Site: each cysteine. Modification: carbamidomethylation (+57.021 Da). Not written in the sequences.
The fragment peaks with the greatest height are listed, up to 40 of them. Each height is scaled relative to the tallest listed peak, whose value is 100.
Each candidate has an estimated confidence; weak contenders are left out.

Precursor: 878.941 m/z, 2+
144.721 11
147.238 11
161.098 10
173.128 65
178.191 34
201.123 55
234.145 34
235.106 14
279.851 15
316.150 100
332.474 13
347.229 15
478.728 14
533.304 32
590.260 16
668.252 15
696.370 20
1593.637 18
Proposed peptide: SLDIFEDQLYWISK
Estimated confidence: 0.90
Modifications: none | Calculated monoisotopic mass: 1755.8720 Da | Matched intensity: 65% | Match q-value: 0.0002 | Organism: Homo sapiens | Precursor neutral mass: 1755.867 Da | Residues the ladder does not order: S1-L2, I4-L9, S13-K14
Peak assignments:
144.721 11 ?
147.238 11 ?
161.098 10 ?
173.128 65 a2
178.191 34 ?
201.123 55 b2
234.145 34 y2
235.106 14 ?
279.851 15 ?
316.150 100 b3
332.474 13 ?
347.229 15 y3
478.728 14 ?
533.304 32 y4
590.260 16 ?
668.252 15 ?
696.370 20 y5
1593.637 18 ?

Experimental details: Derived from Homo sapiens. The sample: material: retinal pigment epithelium, organelle-enriched fraction; clinical group: early AMD (Minnesota Grading System stage 2). The digest was prepared with trypsin. The instrument was Orbitrap Fusion Lumos.